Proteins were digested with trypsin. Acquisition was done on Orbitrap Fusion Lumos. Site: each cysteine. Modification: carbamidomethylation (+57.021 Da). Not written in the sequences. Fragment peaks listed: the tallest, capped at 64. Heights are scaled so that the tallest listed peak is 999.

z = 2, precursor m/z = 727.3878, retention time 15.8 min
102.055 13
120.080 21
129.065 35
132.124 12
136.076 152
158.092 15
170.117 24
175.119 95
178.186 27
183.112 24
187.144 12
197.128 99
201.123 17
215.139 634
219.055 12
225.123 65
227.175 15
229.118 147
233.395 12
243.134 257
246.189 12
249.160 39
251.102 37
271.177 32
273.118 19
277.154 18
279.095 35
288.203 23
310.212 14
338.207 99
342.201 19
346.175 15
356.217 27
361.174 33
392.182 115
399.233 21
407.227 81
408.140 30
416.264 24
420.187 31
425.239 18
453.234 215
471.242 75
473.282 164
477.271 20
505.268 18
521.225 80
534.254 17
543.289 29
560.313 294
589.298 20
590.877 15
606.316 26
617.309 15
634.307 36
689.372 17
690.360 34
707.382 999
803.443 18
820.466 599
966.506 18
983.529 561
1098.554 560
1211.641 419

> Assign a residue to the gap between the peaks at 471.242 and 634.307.
Gap 163.065: tyrosine (Y), residue mass 163.063.

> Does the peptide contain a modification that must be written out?
No modifications to list.

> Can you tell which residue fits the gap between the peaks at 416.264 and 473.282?
Gap 57.018: glycine (G), residue mass 57.021.

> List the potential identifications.
EILDYIFSGQIR, probability 0.99

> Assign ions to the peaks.
* 175.119 = y1+
* 288.203 = y2+
* 416.264 = y3+
* 473.282 = y4+
* 560.313 = y5+
* 707.382 = y6+
* 820.466 = y7+
* 983.529 = y8+
* 1098.554 = y9+
* 1211.641 = y10+
* 243.134 = b2+
* 356.217 = b3+
* 471.242 = b4+
* 634.307 = b5+
* 158.092 = y1-NH3+
* 271.177 = y2-NH3+
* 399.233 = y3-NH3+
* 543.289 = y5-NH3+
* 689.372 = y6-H2O+
* 690.360 = y6-NH3+
* 803.443 = y7-NH3+
* 966.506 = y8-NH3+
* 225.123 = b2-H2O+
* 338.207 = b3-H2O+
* 453.234 = b4-H2O+
* 102.055 = a1+
* 215.139 = a2+
* 606.316 = a5+
* 201.123 = LD-CO internal
* 227.175 = IL internal
* 229.118 = LD internal
* 249.160 = YI-CO internal
* 251.102 = DY-CO internal
* 273.118 = SGQ internal
* 277.154 = YI internal
* 279.095 = DY internal
* 342.201 = ILD internal
* 392.182 = LDY internal
* 420.187 = FSGQ internal
* 505.268 = ILDY internal
* 120.080 = imm(F)
* 136.076 = imm(Y)

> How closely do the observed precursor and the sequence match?
The calculated m/z equals 727.3879; accordingly, the error equals -0.2 ppm.

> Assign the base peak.
m/z 707.382 is labelled y6+, which refers to the last 6 residues (FSGQIR), charge 1+.

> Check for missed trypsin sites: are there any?
Count: 0.

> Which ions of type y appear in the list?
y1, y2, y3, y4, y5, y6, y7, y8, y9 and y10.